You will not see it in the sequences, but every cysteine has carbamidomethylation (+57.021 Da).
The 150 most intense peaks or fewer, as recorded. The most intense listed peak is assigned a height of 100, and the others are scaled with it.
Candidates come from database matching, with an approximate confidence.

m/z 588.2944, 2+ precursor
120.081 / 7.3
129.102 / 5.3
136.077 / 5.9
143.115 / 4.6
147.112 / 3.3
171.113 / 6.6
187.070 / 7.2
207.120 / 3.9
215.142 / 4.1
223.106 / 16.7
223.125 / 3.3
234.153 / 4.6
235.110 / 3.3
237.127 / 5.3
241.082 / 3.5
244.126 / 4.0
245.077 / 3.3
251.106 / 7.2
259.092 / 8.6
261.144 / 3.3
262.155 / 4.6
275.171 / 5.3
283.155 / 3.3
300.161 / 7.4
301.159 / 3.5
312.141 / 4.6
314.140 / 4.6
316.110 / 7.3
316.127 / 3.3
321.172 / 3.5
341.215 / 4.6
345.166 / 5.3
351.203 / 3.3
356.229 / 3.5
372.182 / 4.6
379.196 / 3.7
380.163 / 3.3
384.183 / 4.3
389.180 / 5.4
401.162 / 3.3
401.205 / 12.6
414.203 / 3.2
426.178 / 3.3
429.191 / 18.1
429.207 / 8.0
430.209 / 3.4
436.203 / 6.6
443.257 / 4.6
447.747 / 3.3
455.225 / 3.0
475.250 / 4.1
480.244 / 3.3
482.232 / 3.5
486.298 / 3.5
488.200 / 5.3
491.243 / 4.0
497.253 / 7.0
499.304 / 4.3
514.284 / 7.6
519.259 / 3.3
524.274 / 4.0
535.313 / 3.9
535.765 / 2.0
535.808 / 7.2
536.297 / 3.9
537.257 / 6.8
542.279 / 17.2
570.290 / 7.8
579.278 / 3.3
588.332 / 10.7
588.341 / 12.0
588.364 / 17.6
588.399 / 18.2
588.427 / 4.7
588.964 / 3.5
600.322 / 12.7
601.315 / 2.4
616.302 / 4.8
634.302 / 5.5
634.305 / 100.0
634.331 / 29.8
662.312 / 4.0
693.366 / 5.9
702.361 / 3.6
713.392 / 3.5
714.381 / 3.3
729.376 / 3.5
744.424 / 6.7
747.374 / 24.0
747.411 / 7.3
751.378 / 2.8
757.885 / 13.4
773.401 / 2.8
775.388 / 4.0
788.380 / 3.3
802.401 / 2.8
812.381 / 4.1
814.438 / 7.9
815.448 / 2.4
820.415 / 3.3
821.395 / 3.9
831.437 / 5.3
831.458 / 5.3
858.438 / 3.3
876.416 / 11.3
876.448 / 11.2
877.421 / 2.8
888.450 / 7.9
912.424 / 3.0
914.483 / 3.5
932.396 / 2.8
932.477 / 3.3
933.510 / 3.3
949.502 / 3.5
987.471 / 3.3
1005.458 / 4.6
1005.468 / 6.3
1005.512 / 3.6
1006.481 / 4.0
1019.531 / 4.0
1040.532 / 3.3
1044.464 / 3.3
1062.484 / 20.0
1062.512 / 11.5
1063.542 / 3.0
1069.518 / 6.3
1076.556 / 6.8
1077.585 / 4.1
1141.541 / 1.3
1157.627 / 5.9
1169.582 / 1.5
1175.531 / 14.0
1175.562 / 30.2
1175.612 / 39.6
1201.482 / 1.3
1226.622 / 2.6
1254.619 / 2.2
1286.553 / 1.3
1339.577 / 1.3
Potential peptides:
1) LGEEIPTDSSK, probability 99%
Monoisotopic mass: 1174.5717 Da
Share of listed intensity explained: 30%
Neutral mass: 1174.574 Da
Order taken from the database: none
Peak assignments: y6 (634.305) | y7 (747.374) | y10 (1062.484) | b4 (429.191) | b5 (542.279) | y8 (876.416) | a5 (514.284) | b3 (300.161) | GEE internal (316.110) | y5 (537.257) | b2 (171.113) | y4 (436.203) | y9 (1005.468) | y1-H2O (129.102) | y6-H2O (616.302) | a2 (143.115) | b5-H2O (524.274) | y3 (321.172) | y7-H2O (729.376) | p-H2O^2 (579.278) | y9-H2O (987.471) | y1 (147.112) | PTDS internal (401.162) | y10-H2O (1044.464) | y8+i (877.421)

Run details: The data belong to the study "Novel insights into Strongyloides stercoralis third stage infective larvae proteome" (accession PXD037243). The analysed material came from Strongyloides stercoralis. Sample conditions: material: infective third-stage larvae (iL3); time: 3 days agar plate culture; extract: RapiGest SF in TEAB lysate, tryptic digest. Protease used: trypsin. Acquisition instrument: TripleTOF 5600.